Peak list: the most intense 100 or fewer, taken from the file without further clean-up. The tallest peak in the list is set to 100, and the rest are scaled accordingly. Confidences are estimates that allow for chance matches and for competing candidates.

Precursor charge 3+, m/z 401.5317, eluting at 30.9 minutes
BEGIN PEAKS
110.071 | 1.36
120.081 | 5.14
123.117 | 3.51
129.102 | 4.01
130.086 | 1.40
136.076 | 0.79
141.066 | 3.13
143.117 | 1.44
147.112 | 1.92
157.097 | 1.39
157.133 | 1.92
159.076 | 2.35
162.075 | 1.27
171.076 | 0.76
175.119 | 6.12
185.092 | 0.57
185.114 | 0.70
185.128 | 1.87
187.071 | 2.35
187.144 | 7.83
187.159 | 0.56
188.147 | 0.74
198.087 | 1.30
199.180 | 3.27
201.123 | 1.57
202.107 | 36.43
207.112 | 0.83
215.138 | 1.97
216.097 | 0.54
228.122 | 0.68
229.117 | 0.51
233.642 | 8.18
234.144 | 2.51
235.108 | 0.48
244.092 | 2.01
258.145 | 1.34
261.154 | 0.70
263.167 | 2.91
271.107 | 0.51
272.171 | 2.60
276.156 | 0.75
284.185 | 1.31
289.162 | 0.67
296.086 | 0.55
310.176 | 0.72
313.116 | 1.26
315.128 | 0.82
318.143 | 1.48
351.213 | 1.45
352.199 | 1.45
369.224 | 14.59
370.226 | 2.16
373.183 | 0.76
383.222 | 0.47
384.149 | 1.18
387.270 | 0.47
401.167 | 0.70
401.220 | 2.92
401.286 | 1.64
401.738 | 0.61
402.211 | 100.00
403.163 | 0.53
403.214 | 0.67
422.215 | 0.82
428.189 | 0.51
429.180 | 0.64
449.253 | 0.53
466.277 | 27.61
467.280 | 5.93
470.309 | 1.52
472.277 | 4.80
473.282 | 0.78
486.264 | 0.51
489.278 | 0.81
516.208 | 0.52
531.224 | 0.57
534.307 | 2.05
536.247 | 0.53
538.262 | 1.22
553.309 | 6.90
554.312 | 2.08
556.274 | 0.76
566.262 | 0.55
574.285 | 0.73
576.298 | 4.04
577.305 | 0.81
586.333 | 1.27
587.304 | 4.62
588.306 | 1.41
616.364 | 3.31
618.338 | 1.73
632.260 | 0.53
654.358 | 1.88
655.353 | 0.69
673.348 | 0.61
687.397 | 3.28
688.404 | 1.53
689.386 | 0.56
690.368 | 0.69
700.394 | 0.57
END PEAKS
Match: ADQSFTSPPPR [near certain]
Mods: none
Elemental formula: C52H79N15O18
Mass error: +0.4 ppm
Explained intensity: 28%
Bonds covered: 8 of 10
Measured neutral mass: 1201.573 Da
Stretches of unproven order: A1-D2, S4-F5
Fragment ions: 120.081 [immonium F], 159.076 [a2], 175.119 [y1], 185.114 [y3^2+], 187.071 [b2], 233.642 [y4^2+], 234.144 [y4^2+ isotope], 272.171 [y2], 315.128 [b3], 351.213 [y3-18], 352.199 [y3-17], 369.224 [y3], 370.226 [y3 isotope], 384.149 [b4-18], 449.253 [y4-17], 466.277 [y4], 467.280 [y4 isotope], 531.224 [b5-18], 553.309 [y5], 554.312 [y5 isotope], 654.358 [y6]

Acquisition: Taxon: Homo sapiens. Digestion of the proteins employed trypsin. Fragmented using HCD.